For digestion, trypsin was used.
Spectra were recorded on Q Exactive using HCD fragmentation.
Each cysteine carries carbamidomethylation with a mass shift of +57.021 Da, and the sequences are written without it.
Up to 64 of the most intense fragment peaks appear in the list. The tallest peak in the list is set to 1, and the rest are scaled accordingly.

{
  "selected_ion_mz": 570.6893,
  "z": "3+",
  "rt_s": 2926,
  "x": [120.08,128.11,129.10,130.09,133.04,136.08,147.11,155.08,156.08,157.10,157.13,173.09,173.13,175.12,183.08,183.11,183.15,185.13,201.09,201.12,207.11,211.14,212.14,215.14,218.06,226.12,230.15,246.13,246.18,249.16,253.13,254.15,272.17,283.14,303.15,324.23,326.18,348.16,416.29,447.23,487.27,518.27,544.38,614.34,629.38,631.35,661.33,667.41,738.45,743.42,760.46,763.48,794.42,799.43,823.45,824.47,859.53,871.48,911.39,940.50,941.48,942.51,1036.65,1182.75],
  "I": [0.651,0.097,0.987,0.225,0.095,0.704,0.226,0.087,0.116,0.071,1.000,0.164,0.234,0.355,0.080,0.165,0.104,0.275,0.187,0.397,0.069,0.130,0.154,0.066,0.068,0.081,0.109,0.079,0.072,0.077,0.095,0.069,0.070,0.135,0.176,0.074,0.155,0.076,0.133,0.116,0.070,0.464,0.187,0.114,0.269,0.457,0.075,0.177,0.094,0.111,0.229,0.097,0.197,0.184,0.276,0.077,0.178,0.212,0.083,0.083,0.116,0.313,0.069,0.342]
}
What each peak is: [(147.11, "y1 +K"), (246.18, "y2 +V"), (173.13, "y3^2 +V"), (544.38, "y5 +K(+14.02)G"), (760.46, "y7 +TD"), (859.53, "y8 +V"), (1182.75, "y11 +PLI"), (763.48, "y15^2"), (185.13, "b2 +AL"), (738.45, "b8"), (129.10, "y1-18"), (130.09, "y1-17"), (157.13, "a2"), (324.23, "int. PLI")]
Plausible peptides:
1) ALGGTKPLIVTDK(+14.02)GVVK - very low
2) ALGGTKPLIVTD(+14.02)KGVVK - very low
The fragments leave the site open.